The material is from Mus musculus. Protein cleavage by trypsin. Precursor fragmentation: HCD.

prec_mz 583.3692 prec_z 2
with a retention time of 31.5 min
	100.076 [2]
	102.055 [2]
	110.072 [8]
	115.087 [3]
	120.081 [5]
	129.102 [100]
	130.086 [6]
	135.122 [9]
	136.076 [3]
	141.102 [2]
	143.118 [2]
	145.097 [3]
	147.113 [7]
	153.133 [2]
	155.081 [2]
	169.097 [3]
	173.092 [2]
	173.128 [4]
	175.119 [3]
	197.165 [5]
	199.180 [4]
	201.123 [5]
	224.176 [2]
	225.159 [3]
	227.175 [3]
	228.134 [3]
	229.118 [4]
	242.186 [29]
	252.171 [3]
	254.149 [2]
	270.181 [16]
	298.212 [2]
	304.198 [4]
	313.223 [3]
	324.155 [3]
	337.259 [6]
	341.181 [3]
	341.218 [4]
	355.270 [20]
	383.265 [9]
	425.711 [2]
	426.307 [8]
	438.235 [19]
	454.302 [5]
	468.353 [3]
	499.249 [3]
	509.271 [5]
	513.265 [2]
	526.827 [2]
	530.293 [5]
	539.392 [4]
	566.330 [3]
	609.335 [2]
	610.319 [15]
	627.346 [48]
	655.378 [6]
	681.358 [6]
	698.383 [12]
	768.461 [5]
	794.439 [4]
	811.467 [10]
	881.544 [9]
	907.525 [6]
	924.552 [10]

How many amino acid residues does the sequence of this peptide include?
Its length is 10 residues.

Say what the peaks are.
147.113 = y1, 304.198 = y2, 530.293 = y4, 627.346 = y5, 698.383 = y6, 811.467 = y7, 924.552 = y8, 526.827 = y9^2, 242.186 = b2, 355.270 = b3, 468.353 = b4, 539.392 = b5, 129.102 = y1-18, 130.086 = y1-17, 513.265 = y4-17, 609.335 = y5-18, 610.319 = y5-17, 681.358 = y6-17, 341.181 = y6-17^2, 794.439 = y7-17, 907.525 = y8-17, 224.176 = b2-18, 225.159 = b2-17, 337.259 = b3-18, 141.102 = int AP-28, 169.097 = int AP, 199.180 = int II-28, 227.175 = int II, 298.212 = int IIA, 324.155 = int PPE, 426.307 = int KIIA, 102.055 = immonium E

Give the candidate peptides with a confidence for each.
IKIIAPPER[+0.9840]K
Confidence: 90%
Not ruled out: none found

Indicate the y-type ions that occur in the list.
y1, y2, y4, y5, y6, y7, y8 and y9.

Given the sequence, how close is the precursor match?
The expected m/z is 583.3688, making the error +0.7 ppm.

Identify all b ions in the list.
b2, b3, b4 and b5.